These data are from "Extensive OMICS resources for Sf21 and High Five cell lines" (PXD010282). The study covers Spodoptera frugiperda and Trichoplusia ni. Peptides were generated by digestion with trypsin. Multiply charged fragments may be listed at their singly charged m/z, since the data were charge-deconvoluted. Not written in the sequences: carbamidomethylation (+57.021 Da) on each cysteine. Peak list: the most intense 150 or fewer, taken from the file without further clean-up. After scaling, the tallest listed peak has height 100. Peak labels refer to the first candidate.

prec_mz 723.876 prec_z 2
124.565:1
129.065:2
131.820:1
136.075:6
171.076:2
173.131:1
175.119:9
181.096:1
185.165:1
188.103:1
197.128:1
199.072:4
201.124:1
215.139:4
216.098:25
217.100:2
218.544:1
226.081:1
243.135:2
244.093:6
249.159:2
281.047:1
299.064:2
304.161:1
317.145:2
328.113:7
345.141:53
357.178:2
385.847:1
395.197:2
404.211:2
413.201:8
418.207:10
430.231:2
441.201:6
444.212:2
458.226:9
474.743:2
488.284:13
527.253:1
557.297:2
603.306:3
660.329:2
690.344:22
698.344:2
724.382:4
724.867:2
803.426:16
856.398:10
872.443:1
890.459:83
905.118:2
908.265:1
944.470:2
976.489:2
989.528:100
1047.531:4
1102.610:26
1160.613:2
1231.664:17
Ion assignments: y1 (175.119), y2 (304.161), y4 (488.284), y5 (603.306), y6 (690.344), y7 (803.426), y8 (890.459), y9 (989.528), y10 (1102.610), y11 (1231.664), b2 (216.098), b3 (345.141), b4 (458.226), b5 (557.297), y8-H2O (872.443), b2-NH3 (199.072), b3-NH3 (328.113), b4-NH3 (441.201), a2 (188.103), a3 (317.145), a4 (430.231), internal-SL (201.124), internal-EI-CO (215.139), internal-NE-H2O (226.081), internal-EI (243.135), internal-NE (244.093), internal-NEI (357.178), b2 13C (217.100)
Top hit: TNEIVSLSDAIER - 0.99
Elemental formula: C60H103N17O24 | Explained intensity: 83% | Bonds covered: 10 of 12 | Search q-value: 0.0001 | Taxon: Trichoplusia ni | Measured neutral mass: 1445.737 Da